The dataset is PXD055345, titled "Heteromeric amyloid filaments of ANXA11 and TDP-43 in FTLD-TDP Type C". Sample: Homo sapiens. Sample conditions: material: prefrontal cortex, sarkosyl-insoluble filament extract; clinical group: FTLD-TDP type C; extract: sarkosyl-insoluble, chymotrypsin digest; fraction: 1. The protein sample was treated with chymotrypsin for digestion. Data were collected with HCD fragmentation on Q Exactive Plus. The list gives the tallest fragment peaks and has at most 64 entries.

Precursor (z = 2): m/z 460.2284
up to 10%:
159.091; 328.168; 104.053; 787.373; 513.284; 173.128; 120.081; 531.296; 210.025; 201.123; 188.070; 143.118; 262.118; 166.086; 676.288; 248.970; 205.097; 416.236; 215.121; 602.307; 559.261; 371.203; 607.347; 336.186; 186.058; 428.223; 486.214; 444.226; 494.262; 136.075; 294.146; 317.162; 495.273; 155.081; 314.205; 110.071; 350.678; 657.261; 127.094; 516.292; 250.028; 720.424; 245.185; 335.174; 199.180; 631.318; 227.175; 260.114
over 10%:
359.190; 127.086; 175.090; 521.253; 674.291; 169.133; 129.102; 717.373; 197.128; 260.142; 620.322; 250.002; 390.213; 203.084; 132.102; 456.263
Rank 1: AMPVMKGW
Confidence: 99%
Formula: C42H66N10O9S2 | Theoretical neutral mass: 918.4456 Da | Mass error: -3.6 ppm | Neutral mass: 918.442 Da | Specificity: one end was not made by the enzyme | Order taken from the database: A1-M2
Marked peaks:
104.053: M immonium
159.091: W immonium
169.133: internal-PV-CO
175.090: a2
197.128: internal-PV
203.084: b2
205.097: y1
260.142: internal-MK
262.118: y2
317.162: internal-MKG
328.168: internal-MPV
350.678: y6-NH3²⁺
359.190: y6²⁺
390.213: y3
456.263: internal-PVMK
513.284: internal-PVMKG
521.253: y4
620.322: y5
717.373: y6